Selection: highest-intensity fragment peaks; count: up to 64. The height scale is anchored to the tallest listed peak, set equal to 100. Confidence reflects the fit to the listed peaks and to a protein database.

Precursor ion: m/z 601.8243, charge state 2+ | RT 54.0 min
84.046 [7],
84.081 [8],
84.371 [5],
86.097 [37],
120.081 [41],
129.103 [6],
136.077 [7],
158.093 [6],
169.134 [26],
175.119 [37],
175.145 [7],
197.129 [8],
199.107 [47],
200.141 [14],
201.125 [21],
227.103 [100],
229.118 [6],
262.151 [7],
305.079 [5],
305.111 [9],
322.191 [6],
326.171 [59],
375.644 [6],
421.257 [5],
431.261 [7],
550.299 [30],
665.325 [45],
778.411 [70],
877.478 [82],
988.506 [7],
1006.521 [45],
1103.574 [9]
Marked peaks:
m/z 175.119: y1
m/z 322.191: y2
m/z 421.257: y3
m/z 550.299: y4
m/z 665.325: y5
m/z 778.411: y6
m/z 877.478: y7
m/z 1006.521: y8
m/z 1103.574: y9
m/z 197.129: b2
m/z 326.171: b3
m/z 158.093: y1-NH3
m/z 988.506: y8-H2O
m/z 169.134: a2
m/z 199.107: internal-PE-CO
m/z 201.125: internal-EV-CO
m/z 227.103: internal-PE
m/z 229.118: internal-EV
m/z 84.046: immonium E-H2O
m/z 86.097: immonium L/I
m/z 120.081: immonium F
Possible identities:
* VPEVIDEVFR [very strong]
Share of listed intensity explained: 89%; Bond coverage: 9 of 9; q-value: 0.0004; From protein: Probable vacuolar protein sorting-associated protein 16 homolog (SMACR_00085, A0A8S8ZK09); Location: 324-333; Protein's organism: Sordaria macrospora; Precursor neutral mass: 1201.634 Da

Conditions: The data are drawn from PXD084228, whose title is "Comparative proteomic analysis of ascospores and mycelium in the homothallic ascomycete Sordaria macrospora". The sample was taken from Sordaria macrospora. Recorded for this sample: genotype: wild type; medium: SWG medium. Peptides were produced with trypsin as the protease. Note that the data were acquired on Q Exactive HF with HCD fragmentation.